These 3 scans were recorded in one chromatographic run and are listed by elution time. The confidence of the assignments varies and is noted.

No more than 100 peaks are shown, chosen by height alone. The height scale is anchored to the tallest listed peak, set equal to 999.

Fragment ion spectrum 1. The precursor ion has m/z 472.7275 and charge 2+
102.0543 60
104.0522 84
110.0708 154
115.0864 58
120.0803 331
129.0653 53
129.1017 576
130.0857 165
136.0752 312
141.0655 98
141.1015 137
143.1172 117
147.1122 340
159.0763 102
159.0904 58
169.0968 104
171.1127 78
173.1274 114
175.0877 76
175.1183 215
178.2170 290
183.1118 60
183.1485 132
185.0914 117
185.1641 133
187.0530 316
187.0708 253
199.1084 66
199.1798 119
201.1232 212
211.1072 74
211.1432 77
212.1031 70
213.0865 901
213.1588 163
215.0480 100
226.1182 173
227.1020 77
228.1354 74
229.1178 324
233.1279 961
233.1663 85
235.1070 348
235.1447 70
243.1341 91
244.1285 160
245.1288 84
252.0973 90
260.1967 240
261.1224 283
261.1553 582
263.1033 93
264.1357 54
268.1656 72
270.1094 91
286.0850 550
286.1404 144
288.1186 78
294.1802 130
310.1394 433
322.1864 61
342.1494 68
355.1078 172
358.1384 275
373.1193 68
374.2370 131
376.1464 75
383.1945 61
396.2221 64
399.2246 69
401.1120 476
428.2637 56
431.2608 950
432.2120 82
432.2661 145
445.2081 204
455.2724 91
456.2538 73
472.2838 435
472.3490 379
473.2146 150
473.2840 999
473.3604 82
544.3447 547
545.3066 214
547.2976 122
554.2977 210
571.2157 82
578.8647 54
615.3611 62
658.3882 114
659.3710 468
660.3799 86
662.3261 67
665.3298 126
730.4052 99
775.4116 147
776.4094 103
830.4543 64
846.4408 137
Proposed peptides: {"C(pyrocam)AADLGLNK": "75%"}
Neutral mass: 943.440 Da
Fragment annotation: 147.11 y1 | 261.16 y2 | 374.24 y3 | 431.26 y4 | 544.34 y5 | 659.37 y6 | 730.41 y7 | 215.05 b2 | 286.09 b3 | 401.11 b4 | 571.22 b6 | 129.10 y1-H2O | 130.09 y1-NH3 | 244.13 y2-NH3 | 187.05 a2 | 373.12 a4 | 286.14 int(DLG) | 399.22 int(DLGL) | 432.27 y4 13C | 660.38 y6 13C

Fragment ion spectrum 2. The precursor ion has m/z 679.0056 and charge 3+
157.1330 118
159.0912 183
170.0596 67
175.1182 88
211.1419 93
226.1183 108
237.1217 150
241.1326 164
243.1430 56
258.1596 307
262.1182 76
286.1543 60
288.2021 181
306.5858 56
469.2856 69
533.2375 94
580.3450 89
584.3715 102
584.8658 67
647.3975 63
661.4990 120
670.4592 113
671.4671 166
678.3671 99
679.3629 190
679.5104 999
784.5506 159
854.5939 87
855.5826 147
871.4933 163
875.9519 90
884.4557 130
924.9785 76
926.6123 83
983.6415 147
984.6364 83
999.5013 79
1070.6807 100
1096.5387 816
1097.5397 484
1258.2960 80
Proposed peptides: {"WVTYFNKPDID(-h2o)AWELR": "30%", "WVTYFNKPDIDAWE(-h2o)LR": "5%"}
Too few site-determining ions to place the modification firmly.
Neutral mass: 2033.995 Da
Fragment annotation for the first candidate: 175.12 y1 | 288.20 y2 | 884.46 y7 | 1096.54 y9 | 286.15 b2 | 258.16 a2 | 243.14 int(NK) | 262.12 int(FN) | 159.09 imm. W | 1097.54 y9 13C

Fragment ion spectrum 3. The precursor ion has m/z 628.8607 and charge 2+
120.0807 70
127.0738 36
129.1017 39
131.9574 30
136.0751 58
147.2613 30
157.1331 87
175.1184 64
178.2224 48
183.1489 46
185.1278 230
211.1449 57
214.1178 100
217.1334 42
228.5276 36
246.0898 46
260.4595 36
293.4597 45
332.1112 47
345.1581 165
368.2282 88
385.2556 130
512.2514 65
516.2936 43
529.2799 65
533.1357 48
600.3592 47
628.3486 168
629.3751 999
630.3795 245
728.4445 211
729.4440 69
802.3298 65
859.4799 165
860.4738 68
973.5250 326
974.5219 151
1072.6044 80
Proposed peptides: {"LAVNMVPFPRL": "99%"}
Neutral mass: 1255.707 Da
Residues the ladder does not order: L1-A2, V6-F8, P9-L11
Fragment annotation: 385.26 y3 | 728.44 y6 | 859.48 y7 | 973.53 y8 | 1072.60 y9 | 185.13 b2 | 529.28 b5 | 368.23 y3-NH3 | 512.25 b5-NH3 | 157.13 a2 | 214.12 int(VN) | 246.09 int(NM) | 345.16 int(VNM) | 120.08 imm. F | 729.44 y6 13C | 974.52 y8 13C

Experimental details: Species of origin: Homo sapiens. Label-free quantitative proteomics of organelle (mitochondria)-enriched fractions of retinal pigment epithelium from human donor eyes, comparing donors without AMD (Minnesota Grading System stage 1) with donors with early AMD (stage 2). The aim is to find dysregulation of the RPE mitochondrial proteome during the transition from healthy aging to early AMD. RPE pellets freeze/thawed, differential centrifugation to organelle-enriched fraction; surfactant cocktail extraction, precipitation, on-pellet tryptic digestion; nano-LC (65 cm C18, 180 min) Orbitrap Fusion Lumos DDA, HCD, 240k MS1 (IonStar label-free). The sample was digested using trypsin. Acquired on Orbitrap Fusion Lumos.